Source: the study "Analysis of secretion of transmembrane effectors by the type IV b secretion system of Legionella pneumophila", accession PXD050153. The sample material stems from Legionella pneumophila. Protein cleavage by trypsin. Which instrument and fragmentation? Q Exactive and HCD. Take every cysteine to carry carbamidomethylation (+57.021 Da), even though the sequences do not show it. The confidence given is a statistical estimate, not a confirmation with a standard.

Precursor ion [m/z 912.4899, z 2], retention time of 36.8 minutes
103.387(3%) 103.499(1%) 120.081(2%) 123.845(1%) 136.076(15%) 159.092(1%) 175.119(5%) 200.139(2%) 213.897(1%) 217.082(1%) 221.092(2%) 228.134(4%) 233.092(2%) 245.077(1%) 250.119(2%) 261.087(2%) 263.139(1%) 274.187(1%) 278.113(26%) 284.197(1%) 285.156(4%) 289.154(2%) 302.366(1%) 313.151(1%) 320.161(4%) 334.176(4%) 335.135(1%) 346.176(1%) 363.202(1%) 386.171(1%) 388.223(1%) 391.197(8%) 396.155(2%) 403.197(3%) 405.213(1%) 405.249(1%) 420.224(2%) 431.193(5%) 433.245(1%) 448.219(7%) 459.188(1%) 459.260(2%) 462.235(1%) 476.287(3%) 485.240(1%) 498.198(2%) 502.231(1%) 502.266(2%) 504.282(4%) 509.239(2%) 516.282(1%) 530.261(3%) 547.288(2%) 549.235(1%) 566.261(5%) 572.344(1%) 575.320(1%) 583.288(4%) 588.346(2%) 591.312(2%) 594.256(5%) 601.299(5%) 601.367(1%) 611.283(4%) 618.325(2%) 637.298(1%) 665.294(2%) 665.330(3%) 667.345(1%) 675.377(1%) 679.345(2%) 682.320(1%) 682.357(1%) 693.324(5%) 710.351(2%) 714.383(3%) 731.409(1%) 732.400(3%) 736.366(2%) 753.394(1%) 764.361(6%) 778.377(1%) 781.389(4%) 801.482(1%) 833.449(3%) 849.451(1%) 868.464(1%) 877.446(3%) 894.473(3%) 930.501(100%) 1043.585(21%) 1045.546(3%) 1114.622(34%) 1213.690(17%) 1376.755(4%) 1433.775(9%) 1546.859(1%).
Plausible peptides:
1. YNIGYVALPTGSSGAVVR (0.98)
Mods: none
Elemental formula: C82H130N22O25
Calculated mass: 1822.9577 Da
Mass error: +4.1 ppm
Share of listed intensity explained: 78%
Stretches of unproven order: Y1-N2, S13-V16
Assignments: immonium Y 136.076; y1+ 175.119; internal NI-CO 200.139; internal GY 221.092; internal NI 228.134; a2+ 250.119; b2-NH3+ 261.087; internal YV 263.139; y2+ 274.187; b2+ 278.113; internal VAL 284.197; internal NIG 285.156; internal GYV 320.161; internal IGY 334.176; a3+ 363.202; b3+ 391.197; a4+ 420.224; b4-NH3+ 431.193; internal IGYV 433.245; b4+ 448.219; a5+ 583.288; y6+ 588.346; b5-NH3+ 594.256; b5+ 611.283; y7+ 675.377; a6+ 682.357; b6-NH3+ 693.324; b6+ 710.351; y8-H2O+ 714.383; y8+ 732.400; a7+ 753.394; b7-NH3+ 764.361; b7+ 781.389; y9+ 833.449; b8-NH3+ 877.446; b8+ 894.473; y10+ 930.501; y11+ 1043.585; y12+ 1114.622; y13+ 1213.690; y14+ 1376.755; y15+ 1433.775; y16+ 1546.859